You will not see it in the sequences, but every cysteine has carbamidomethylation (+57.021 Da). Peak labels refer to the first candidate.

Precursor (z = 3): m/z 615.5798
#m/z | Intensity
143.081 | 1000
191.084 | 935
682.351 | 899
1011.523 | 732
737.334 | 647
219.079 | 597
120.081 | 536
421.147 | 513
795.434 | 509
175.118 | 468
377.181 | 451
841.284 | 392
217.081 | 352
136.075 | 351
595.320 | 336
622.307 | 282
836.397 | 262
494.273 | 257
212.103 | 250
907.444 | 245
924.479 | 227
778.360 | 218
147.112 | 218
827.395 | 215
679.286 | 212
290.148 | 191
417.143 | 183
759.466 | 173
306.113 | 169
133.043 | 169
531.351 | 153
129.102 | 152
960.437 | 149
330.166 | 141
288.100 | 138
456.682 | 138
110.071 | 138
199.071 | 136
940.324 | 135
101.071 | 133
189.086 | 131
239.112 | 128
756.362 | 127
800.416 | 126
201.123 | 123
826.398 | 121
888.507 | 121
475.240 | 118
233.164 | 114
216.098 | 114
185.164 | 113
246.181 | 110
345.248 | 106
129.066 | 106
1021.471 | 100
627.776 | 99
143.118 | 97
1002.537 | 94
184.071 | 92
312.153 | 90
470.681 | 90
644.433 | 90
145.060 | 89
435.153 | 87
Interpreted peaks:
175.118,y1+ +R
800.416,y8+
960.437,y9+ +C
627.776,y11++ +YM
145.060,b2+ +GS
184.071,b3-H2O+
110.071,H immonium
120.081,F immonium
133.043,C(cam) immonium
136.075,Y immonium
Putative peptide: GSGGDGCYMCGGVGHFAR, probability 90%
PTMs: only the fixed ones | Calculated monoisotopic mass: 1843.7189 Da | Mass error: -0.7 ppm | Share of listed intensity explained: 14% | Bond coverage: 5 of 17 | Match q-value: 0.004 | Precursor neutral mass: 1843.718 Da | Stretches of unproven order: G1-S2, G3-C7, Y8-M9, G11-A17
Apparently also in the isolation window: SMSELSTGYVR/2 at m/z 615.30, with b2+ 219.079, b3+ 306.113, b4+ 435.153, y4+ 494.273, y5+ 595.320, y6+ 682.351, y7+ 795.434, y8+ 924.479

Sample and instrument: Taxon: Arabidopsis thaliana. Conditions of this sample: material: anthers; time: flower stage 12-15; genotype: QQS overexpression (35S:QQS-GFP); extract: anti-GFP immunoprecipitation. The digesting enzyme was trypsin. Instrument used: LTQ. Fragmentation used: HCD.